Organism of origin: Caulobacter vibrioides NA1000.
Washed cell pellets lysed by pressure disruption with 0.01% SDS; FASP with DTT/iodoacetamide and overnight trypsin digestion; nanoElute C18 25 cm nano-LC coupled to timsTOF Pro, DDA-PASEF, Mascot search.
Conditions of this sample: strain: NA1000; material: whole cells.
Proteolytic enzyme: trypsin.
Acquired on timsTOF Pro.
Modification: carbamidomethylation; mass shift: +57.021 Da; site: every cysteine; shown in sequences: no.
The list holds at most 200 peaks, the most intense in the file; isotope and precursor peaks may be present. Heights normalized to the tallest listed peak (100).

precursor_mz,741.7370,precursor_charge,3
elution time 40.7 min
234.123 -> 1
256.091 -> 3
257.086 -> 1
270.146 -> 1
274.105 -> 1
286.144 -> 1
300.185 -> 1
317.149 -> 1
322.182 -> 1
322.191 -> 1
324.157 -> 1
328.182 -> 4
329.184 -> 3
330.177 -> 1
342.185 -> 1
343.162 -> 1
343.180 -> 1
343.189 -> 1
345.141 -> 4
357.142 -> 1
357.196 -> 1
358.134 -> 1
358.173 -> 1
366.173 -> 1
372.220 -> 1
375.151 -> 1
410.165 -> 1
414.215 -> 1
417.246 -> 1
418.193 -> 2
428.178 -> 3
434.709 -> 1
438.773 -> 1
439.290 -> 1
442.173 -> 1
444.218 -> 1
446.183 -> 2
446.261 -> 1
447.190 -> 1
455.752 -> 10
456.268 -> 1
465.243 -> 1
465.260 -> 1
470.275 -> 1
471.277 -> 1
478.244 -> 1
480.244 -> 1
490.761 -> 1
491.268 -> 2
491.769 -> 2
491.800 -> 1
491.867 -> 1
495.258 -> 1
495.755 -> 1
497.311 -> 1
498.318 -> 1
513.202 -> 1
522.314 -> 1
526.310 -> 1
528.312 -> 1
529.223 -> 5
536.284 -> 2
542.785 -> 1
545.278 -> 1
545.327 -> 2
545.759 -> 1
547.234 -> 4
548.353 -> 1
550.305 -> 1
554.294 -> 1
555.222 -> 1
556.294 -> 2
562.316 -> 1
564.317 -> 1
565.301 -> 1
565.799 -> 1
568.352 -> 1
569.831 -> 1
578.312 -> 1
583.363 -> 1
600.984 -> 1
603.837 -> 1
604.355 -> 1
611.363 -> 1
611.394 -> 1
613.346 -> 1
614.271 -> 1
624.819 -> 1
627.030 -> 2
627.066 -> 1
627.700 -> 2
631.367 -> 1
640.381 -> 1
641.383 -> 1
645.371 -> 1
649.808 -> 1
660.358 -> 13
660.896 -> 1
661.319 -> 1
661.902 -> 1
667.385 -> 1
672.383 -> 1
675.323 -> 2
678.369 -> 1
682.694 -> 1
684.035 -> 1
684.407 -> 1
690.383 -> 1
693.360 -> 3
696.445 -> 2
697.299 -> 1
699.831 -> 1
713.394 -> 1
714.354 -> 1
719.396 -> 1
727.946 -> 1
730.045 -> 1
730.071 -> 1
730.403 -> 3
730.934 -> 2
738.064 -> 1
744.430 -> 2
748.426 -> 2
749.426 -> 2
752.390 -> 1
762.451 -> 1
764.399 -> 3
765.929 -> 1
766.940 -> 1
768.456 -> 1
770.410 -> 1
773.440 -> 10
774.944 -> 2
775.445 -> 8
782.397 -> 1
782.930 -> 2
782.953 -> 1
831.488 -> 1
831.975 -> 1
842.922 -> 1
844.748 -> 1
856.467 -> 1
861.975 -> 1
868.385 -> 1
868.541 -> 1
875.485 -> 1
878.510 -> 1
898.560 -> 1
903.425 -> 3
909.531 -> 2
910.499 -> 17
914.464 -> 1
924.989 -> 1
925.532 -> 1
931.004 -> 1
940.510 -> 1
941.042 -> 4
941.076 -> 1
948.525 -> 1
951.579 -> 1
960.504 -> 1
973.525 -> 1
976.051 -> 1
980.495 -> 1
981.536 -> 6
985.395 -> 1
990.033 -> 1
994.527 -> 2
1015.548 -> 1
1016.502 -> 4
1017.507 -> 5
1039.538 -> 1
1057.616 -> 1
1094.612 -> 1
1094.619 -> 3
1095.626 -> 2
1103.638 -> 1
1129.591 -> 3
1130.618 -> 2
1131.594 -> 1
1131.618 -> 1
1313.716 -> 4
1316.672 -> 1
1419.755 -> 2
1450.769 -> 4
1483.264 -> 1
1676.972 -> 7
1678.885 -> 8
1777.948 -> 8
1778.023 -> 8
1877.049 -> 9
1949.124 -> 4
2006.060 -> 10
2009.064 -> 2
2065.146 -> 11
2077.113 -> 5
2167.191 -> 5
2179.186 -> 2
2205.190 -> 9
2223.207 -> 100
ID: GTDATTKPMLLLAHIDVVEAK - almost certain, 99%
Mods: none
Monoisotopic mass: 2222.1981 Da
Cleavages seen: 17 of 20
Protein match: N-acyl-L-amino acid amidohydrolase (CCNA_03347, A0A0H3CEN1)
Location: 97-117
Organism: Caulobacter vibrioides
Measured neutral mass: 2222.189 Da
Peak identities: b3-H2O 256.091, b3 274.105, y3-H2O 329.184, internal-PML 342.185, b4 345.141, internal-KPM 357.196, a5 418.193, b5-H2O 428.178, b5 446.183, y4 446.261, b5 isotope 447.190, y8(2+) 455.752, internal-HIDV 465.243, internal-KPML 470.275, y9(2+) 491.268, y9(2+) isotope 491.769, b6-H2O 529.223, y5 545.327, b6 547.234, b11-H2O(2+) 556.294, b11(2+) 565.301, internal-PMLLL 568.352, y11(2+) 604.355, y6 660.358, y12(2+) 660.896, b7 675.323, y14-H2O(2+) 765.929, y7 773.440, y14(2+) 774.944, b9 903.425, y8 910.499, y9 981.536, b19-H2O(2+) 994.527, b10 1016.502, y10 1094.619, y10 isotope 1095.626, b11 1129.591, b13 1313.716, b14 1450.769, y15 1676.972, b16 1678.885, b17 1777.948, y16 1778.023, b19 2006.060, y19 2065.146, b20 2077.113, precursor 2223.207